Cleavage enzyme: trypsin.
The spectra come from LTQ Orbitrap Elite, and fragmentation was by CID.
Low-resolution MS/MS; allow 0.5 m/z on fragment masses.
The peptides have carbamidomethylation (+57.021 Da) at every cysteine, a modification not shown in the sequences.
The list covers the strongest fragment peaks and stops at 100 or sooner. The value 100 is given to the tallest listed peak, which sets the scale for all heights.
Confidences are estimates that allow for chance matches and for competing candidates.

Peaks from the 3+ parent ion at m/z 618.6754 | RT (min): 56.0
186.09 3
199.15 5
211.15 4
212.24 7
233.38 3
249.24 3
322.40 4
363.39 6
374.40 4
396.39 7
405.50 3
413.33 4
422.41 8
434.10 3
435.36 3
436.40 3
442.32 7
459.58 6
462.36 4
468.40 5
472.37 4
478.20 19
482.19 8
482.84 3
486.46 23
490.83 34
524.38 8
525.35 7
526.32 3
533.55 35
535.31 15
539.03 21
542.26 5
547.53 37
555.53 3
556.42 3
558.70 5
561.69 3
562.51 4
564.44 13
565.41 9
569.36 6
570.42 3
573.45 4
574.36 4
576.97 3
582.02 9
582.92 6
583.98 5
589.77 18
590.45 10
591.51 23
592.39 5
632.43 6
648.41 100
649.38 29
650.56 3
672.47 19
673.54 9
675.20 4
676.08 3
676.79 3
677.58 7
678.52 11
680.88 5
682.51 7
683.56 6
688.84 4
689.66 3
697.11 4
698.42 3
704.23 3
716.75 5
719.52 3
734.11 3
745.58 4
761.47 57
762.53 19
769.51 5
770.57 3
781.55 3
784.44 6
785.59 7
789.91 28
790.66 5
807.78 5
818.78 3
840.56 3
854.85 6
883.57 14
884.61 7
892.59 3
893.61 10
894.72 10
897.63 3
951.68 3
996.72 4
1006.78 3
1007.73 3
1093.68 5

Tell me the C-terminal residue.
R, that is, arginine.

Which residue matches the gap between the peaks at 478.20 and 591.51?
The gap amounts to 113.31; the matching residue is leucine or isoleucine (L/I) at residue mass 113.08.

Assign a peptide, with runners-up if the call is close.
FEGKPIPNPLLGLDSTR
P(correct): 99%

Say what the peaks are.
249.24 a2, 442.32 b8²⁺, 462.36 b4, 478.20 y4, 486.46 y9²⁺, 490.83 b9²⁺, 547.53 b10²⁺, 591.51 y5, 592.39 y5+i, 632.43 b12²⁺, 648.41 y6, 649.38 y6+i, 672.47 b6, 673.54 b6+i, 761.47 y7, 762.53 y7+i, 769.51 b7, 770.57 b7+i, 789.91 b15²⁺ or y15²⁺, 840.56 b16²⁺, 883.57 b8, 884.61 b8+i, 1093.68 b10

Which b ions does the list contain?
b4, b6, b7, b8, b9, b10, b12 and b16.

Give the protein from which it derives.
BerH2-scFv-hpRNase (B0AZK4), residues 416 to 432.

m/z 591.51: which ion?
The m/z 591.51 peak is y5, meaning the last 5 residues (LDSTR), charge 1+.

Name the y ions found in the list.
y4, y5, y6, y7 and y9.